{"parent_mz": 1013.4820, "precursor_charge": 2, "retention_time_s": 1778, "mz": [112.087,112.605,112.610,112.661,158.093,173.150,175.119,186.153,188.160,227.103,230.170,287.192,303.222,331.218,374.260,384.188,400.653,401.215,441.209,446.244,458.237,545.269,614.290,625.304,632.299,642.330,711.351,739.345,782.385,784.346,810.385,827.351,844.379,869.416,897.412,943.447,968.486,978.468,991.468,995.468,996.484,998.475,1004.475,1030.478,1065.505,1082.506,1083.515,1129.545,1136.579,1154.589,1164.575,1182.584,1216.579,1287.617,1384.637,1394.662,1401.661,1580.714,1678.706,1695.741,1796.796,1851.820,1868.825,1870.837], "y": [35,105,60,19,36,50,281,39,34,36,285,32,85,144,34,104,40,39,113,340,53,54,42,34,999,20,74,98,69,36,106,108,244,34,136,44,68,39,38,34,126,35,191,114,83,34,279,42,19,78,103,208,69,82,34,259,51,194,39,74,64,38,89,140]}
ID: no reliable match
Measured neutral mass: 2024.949 Da

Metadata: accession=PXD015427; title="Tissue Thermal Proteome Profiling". Organism of origin: Rattus norvegicus. The proteins underwent trypsin digestion. Tandem mass spectra were obtained on Q Exactive by means of HCD fragmentation.